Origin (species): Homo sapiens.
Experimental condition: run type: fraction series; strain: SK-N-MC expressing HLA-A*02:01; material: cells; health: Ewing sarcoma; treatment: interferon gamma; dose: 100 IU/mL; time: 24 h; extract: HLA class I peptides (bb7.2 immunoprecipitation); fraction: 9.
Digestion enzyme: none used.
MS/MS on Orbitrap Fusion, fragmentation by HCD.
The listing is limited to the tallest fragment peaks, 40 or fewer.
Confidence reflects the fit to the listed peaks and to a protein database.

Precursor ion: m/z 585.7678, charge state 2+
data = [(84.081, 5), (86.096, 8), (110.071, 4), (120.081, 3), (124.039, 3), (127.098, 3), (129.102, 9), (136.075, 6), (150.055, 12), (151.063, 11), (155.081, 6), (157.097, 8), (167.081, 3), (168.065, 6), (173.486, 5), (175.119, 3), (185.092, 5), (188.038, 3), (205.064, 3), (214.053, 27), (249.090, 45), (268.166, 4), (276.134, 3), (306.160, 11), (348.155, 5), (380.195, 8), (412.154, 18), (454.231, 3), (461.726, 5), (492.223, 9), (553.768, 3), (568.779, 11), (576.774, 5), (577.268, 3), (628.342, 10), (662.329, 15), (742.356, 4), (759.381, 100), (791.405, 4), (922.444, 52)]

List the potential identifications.
TM(ox)YPGIADRM, probability 99%

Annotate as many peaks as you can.
y2 (306.16), y4 (492.22), y6 (662.33), y7 (759.38), y7++ (380.20), y8 (922.44), y8++ (461.73), b2 (249.09), b3 (412.15), y7-NH3 (742.36), b2-CH4SO (185.09), b3-CH4SO (348.16), prec-CH4SO++ (553.77), internal PG (155.08), internal PGI (268.17), internal PGIAD (454.23), immonium L/I (86.10), immonium Y (136.08)